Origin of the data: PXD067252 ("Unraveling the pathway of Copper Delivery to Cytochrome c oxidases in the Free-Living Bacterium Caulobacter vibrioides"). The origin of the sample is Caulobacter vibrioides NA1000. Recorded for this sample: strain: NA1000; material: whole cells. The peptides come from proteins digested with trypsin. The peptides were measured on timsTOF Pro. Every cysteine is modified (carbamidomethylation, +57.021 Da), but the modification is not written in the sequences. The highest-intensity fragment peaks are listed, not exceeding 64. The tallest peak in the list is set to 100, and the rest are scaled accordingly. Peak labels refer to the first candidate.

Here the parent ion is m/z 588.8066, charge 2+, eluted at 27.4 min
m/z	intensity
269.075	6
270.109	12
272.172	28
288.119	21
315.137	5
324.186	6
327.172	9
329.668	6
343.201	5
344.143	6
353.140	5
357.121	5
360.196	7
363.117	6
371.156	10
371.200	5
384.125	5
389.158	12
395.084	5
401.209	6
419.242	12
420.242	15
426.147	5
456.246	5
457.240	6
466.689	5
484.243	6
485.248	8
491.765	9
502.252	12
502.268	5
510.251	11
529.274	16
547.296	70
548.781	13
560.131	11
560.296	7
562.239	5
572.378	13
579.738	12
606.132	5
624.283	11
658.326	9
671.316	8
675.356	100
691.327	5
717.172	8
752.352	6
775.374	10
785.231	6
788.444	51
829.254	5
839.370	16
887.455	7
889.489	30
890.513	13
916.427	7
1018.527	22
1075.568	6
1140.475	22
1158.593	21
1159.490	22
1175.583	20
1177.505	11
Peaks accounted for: 675.356 y5, 547.296 y4, 788.444 y6, 889.489 y7, 272.172 y2, 1018.527 y8, 288.119 b3, 529.274 y9-H2O++, 502.252 b5, 270.109 b3-H2O, 419.242 y3, 371.156 b4-H2O, 658.326 y5-NH3, 1075.568 y9, 484.243 b5-H2O, 329.668 y5-NH3++, 343.201 internal TLQ
Top hit: TGETLQQFPR (99%)
Mods: none; Theoretical neutral mass: 1175.5935 Da; Explained intensity: 50%; Backbone bonds with an ion: 8 of 9; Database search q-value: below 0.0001